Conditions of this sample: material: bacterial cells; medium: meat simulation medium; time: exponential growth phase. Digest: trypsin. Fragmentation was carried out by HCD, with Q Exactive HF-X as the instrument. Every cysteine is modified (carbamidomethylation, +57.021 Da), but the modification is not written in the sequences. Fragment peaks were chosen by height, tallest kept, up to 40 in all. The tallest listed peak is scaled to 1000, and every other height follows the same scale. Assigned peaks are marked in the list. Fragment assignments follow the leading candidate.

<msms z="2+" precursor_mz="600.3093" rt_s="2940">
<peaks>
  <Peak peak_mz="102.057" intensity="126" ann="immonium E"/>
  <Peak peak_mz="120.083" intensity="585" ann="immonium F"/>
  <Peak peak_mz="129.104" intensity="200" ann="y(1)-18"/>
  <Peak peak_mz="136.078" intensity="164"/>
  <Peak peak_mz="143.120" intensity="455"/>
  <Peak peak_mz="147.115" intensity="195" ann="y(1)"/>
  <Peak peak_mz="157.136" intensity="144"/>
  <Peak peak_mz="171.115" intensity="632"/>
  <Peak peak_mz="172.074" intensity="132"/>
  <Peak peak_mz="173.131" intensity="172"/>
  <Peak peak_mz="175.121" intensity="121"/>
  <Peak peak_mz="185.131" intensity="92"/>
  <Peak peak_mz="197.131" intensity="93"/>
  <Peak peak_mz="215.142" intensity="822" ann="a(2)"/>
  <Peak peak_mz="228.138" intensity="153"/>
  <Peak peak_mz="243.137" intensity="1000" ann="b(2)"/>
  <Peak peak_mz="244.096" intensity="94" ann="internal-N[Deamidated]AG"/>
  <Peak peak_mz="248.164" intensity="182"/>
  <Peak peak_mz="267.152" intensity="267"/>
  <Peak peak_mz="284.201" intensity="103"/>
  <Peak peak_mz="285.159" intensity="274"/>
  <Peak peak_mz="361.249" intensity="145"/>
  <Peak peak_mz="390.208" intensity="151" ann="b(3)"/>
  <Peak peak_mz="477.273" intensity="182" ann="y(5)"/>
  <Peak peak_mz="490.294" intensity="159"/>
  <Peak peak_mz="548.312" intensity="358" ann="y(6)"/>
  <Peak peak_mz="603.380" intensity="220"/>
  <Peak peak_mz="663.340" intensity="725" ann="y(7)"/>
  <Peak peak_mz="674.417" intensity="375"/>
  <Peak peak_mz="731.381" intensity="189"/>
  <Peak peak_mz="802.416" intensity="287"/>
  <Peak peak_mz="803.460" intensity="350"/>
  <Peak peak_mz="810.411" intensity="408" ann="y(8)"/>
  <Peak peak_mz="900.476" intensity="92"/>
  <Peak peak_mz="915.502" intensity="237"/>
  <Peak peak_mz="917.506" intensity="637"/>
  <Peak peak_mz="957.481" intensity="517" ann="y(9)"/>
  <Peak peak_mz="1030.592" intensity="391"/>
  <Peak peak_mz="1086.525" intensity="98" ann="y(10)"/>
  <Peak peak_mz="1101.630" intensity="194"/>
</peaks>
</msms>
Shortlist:
1. LEFFN[Deamidated]AGSSVK [almost certain]
Mods: deamidation on N5
Molecular formula: C55H82N12O18
Error: +14.2 ppm
Explained intensity: 47%
Bond coverage: 7 of 10
Species: Carnobacterium divergens